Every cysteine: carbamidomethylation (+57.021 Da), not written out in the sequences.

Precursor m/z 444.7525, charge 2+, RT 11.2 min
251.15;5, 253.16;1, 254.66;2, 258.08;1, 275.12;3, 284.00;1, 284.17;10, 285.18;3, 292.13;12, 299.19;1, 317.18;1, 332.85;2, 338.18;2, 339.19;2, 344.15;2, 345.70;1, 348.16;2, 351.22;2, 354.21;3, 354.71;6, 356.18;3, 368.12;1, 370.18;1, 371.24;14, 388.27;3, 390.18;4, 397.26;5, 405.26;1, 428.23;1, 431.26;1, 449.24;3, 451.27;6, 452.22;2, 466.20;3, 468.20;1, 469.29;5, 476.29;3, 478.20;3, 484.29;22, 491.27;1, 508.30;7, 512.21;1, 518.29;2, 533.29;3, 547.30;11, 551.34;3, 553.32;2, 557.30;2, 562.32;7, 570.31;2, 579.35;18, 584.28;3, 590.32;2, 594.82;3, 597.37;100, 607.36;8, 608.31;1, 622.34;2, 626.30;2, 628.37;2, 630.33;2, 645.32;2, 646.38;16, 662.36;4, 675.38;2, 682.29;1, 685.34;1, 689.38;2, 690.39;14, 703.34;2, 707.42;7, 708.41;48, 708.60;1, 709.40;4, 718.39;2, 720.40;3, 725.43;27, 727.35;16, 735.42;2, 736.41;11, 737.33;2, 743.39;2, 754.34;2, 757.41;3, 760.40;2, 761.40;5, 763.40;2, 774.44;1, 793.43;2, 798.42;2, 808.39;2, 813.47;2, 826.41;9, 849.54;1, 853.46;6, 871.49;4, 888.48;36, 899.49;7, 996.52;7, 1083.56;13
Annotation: y2 +HK 284.17, y3 +L 397.26, y4 +S 484.29, y5 +L 597.37, y5++ 299.19, y6 +Q 725.43, b2 +YQ 292.13, y5-H2O 579.35, y6-H2O 707.42, y6-NH3 708.41, y6-H2O++ 354.21, internal LSLH 451.27
Sequence: YQLSLHK - fairly confident; alternatively YQLSIHK - doubtful
The sequence fits with Ile and with Leu.
Intensity explained: 43%
Bond coverage: 5 of 6
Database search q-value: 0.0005
Observed mass: 887.490 Da
Order taken from the database: H6-K7
Another precursor seems to contribute: HLSPYEVHPVR/3 at m/z 445.24, with b3 338.18, y3 371.24, y4 508.30, b6 727.35, y6 736.41, b7 826.41, y8 996.52, y9 1083.56

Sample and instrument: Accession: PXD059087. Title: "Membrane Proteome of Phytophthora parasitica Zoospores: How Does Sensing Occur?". Source organism: Phytophthora nicotianae. The sample: material: zoospore flagella membrane fraction; time: zoospore stage; medium: V8 liquid medium, then 2% water agar for 7 days, zoospores released in water; extract: membrane-enriched (Mem-PER), SDS-PAGE gel band in-gel tryptic digest. Peptides were produced with trypsin as the protease. The data come from timsTOF Pro.